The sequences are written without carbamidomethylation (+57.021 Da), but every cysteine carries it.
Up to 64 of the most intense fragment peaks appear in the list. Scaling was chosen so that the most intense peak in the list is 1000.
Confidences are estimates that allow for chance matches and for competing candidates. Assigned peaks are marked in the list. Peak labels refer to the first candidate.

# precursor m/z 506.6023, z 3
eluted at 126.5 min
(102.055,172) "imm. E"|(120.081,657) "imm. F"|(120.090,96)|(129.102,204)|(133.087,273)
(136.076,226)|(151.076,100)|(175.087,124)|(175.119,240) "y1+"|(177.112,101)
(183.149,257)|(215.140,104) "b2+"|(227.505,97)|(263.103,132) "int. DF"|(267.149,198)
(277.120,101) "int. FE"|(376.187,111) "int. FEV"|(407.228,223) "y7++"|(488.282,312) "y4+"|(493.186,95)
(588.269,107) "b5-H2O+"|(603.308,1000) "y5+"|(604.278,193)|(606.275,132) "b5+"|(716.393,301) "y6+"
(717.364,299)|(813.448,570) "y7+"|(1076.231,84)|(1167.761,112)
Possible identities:
1) LTDFEVPIDALER [0.90]
PTMs: none; Molecular formula: C68H108N16O23; Calculated monoisotopic mass: 1516.7773 Da; Precursor mass error: +5.1 ppm; Explained intensity: 63%; Bond coverage: 7 of 12; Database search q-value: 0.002; Residues the ladder does not order: L1-T2, D3-E5, A10-E12

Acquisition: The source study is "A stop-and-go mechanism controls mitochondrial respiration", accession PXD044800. organism=Saccharomyces cerevisiae. Experimental condition: material: mitochondria. Protease for the digest: trypsin. Spectra from Orbitrap Exploris 480.